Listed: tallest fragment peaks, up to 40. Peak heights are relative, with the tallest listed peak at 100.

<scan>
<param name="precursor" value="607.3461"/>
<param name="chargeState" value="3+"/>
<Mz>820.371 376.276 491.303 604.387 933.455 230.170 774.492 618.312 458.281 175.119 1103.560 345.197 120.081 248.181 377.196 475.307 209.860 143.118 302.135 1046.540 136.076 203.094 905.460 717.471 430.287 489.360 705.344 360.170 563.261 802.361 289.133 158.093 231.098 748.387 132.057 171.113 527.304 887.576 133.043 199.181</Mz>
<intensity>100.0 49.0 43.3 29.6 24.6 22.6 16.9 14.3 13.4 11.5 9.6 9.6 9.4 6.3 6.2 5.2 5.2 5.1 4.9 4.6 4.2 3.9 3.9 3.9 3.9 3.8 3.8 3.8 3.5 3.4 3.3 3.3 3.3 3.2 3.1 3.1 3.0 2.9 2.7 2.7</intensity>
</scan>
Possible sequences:
1. [+229.1629]-DIC[+57.0215]SDILGLLDK[+229.1629], almost certain, 99%
Error: -0.1 ppm
Share of listed intensity explained: 80%
Bonds covered: 11 of 11
Precursor neutral mass: 1819.016 Da
Order not fixed by the main ion series: none
Fragment ions:
376.28: y(1)
491.30: y(2)
604.39: y(3)
717.47: y(4)
774.49: y(5)
887.58: y(6)
345.20: b(1)
458.28: b(2)
618.31: b(3)
705.34: b(4)
820.37: b(5)
933.46: b(6)
1046.54: b(7)
1103.56: b(8)
802.36: b(5)-H2O
430.29: a(2)
905.46: a(6)
143.12: internal-LG-CO
171.11: internal-LG
133.04: immonium C(cam)
230.17: intact tag

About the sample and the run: The study compares the proteome response to acute heat shock in three amphipod species, two cold-adapted endemics and one widespread Holarctic species. Animals acclimated at 6 °C were exposed to 24.6 °C or kept at 6 °C for 24 h, with additional pre-exposure controls and a pooled reference, multiplexed by TMT 10-plex labelling. The protease used was trypsin. Instrument | Q Exactive. Fragment peaks have been charge-reduced to 1+ wherever their charge could be determined.